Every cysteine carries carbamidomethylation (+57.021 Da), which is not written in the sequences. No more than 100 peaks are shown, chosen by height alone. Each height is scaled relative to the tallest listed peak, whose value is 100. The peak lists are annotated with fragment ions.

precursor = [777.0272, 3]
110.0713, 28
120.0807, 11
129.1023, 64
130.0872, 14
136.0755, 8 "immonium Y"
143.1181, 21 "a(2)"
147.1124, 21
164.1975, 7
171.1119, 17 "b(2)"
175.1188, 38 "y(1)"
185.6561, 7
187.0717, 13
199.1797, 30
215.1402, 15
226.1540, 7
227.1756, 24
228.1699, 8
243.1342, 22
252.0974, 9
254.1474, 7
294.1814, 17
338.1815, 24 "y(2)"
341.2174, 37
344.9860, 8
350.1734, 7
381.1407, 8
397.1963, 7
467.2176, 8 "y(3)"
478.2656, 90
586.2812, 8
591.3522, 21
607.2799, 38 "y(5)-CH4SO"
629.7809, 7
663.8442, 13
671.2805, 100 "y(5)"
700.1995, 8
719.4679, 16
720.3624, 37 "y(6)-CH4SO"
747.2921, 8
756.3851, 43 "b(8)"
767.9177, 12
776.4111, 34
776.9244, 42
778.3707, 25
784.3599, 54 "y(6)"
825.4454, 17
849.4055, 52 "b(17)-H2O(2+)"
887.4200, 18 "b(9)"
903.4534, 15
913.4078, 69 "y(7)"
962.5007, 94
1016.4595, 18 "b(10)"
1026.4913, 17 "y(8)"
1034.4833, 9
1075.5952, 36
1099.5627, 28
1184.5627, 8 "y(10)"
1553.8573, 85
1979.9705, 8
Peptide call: GLVKDGADMEEGTLEIGM[+15.9949]EYR
Confidence in the match: 0.99
PTMs: oxidation on M18; Elemental formula: C97H157N25O37S2; Calculated mass: 2328.0614 Da; Bond coverage: 12 of 20; Observed mass: 2328.060 Da; Residues whose order the peaks leave open: G1-L2, V3-D8, G12-T13, G17-M18

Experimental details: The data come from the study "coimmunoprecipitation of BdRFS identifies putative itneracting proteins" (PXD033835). The sample was prepared from Brachypodium distachyon. Recorded for this sample: material: leaf; health: healthy; extract: co-immunoprecipitation eluate, in-gel trypsin digest. Protease for the digest: trypsin. Instrument of acquisition: Q Exactive HF. Fragment m/z values are singly charged equivalents where a charge could be assigned, and as recorded otherwise.